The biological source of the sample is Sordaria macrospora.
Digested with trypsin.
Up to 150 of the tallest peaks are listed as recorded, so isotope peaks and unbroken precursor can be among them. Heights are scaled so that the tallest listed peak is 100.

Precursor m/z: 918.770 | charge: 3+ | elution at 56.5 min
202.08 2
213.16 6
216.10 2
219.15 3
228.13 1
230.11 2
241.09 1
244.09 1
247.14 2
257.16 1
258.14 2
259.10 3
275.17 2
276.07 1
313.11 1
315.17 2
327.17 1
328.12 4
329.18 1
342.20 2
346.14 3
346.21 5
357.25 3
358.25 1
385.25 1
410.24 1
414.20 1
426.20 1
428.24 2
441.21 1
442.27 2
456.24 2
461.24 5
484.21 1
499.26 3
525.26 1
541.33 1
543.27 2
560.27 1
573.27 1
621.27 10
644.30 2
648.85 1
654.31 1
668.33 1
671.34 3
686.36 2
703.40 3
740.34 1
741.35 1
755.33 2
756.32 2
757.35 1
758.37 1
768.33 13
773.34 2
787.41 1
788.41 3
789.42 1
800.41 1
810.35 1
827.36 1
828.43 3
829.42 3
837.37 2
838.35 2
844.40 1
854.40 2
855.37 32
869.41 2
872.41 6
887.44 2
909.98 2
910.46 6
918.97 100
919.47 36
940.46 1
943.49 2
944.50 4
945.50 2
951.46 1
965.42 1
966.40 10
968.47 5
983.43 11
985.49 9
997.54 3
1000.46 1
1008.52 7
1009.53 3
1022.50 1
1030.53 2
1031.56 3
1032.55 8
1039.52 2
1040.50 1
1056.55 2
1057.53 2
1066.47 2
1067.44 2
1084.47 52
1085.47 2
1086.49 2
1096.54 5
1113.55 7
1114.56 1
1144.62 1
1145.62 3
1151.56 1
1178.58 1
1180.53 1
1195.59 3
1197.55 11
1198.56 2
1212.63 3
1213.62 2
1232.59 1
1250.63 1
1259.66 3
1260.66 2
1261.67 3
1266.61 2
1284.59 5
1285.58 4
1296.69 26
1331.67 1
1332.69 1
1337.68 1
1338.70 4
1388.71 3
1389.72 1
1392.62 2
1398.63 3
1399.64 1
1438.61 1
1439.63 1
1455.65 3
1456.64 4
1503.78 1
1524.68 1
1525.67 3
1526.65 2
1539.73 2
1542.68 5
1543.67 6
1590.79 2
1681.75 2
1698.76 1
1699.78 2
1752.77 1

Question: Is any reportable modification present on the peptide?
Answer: Yes. Mods: carbamidomethylation on C22.

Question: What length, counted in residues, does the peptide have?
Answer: The peptide has 26 residues.

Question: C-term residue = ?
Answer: K = lysine.

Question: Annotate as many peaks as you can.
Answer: {"275.17": "y2 +QK", "346.21": "y3 +A", "461.24": "y4 +D", "621.27": "y5 +C(+57.02)", "768.33": "y6 +F", "855.37": "y7 +S", "983.43": "y8 +Q", "1084.47": "y9 +T", "1197.55": "y10 +I", "1284.59": "y11 +S", "1398.63": "y12 +N", "1455.65": "y13 +G", "1542.68": "y14 +S", "1698.76": "y16 +GV", "213.16": "b2 +VI", "342.20": "b3 +E", "456.24": "b4 +N", "671.34": "b6 +SQ", "758.37": "b7 +S", "872.41": "b8 +N", "985.49": "b9 +I", "1113.55": "b11 +AG", "1212.63": "b12 +V", "257.16": "y2-H2O", "258.14": "y2-NH3", "329.18": "y3-NH3", "838.35": "y7-NH3", "965.42": "y8-H2O", "966.40": "y8-NH3", "1066.47": "y9-H2O", "1067.44": "y9-NH3", "1180.53": "y10-NH3", "1438.61": "y13-NH3", "1524.68": "y14-H2O", "1525.67": "y14-NH3", "1681.75": "y16-NH3", "1752.77": "y17-NH3", "654.31": "b6-NH3", "854.40": "b8-H2O", "968.47": "b9-NH3", "1039.52": "b10-NH3", "1096.54": "b11-NH3", "1195.59": "b12-NH3", "1539.73": "b16-H2O", "202.08": "int(NS)", "216.10": "int(SQ)", "228.13": "int(NI)", "230.11": "int(TQ)", "241.09": "int(SGN-H2O)", "244.09": "int(EN)", "259.10": "int(SGN)", "276.07": "int(C(+57.02)D)", "315.17": "int(SNI)", "346.14": "int(SGNS)", "1085.47": "y9 isotope", "1114.56": "b11 isotope", "1198.56": "y10 isotope", "1399.64": "y12 isotope"}

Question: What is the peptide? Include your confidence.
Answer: VIENSQSNIAGVSGNSITQSFC(+57.02)DAQK
How sure: 0.99
Probable co-eluting peptide: VAITGVPTTPSSNGAVPLR [z=2] - y3 385.25, b5 442.27, b6 541.33, y10 997.54, y13 1296.69